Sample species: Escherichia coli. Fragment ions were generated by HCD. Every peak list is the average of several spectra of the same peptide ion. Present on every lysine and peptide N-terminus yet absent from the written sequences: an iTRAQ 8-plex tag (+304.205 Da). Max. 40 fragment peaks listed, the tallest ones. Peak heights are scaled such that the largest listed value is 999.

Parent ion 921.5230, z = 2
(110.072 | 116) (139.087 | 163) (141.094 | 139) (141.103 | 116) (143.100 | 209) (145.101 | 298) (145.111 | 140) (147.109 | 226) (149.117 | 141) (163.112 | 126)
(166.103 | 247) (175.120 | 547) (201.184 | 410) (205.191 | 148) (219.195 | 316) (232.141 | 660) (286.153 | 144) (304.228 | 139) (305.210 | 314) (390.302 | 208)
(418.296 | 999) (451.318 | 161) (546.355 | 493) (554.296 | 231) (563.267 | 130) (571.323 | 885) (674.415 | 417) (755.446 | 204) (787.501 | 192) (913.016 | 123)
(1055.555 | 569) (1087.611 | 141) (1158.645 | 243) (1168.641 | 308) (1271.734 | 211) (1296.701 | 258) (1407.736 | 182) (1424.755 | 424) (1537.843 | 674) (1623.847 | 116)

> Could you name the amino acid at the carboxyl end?
Arginine (R)

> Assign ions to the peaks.
418.296 = b(1)+ | 571.323 = y(5)+ | 232.141 = y(2)+ | 1055.555 = y(11)+ | 175.120 = y(1)+ | 546.355 = b(2)+ | 1424.755 = y(14)+ | 674.415 = b(3)+ | 305.210 = whole tag | 1168.641 = y(12)+ | 1296.701 = y(13)+ | 1158.645 = b(9)+ | 554.296 = y(5)-NH3+ | 1271.734 = b(10)+ | 390.302 = a(1)+ | 755.446 = y(7)+ | 787.501 = b(4)+ | 1407.736 = y(14)-NH3+ | 1087.611 = b(8)+ | 913.016 = prec-NH3++

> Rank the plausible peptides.
- LQQLGGGEAIPLEGR (very high, 99%)

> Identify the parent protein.
4-hydroxy-3-methylbut-2-enyl diphosphate reductase (ispH, P62623), residues 282 to 296.

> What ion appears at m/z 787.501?
m/z 787.501 is labelled b(4)+, which refers to the first 4 residues (LQQL), charge 1+.

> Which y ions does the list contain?
y1, y2, y5, y7, y11, y12, y13 and y14.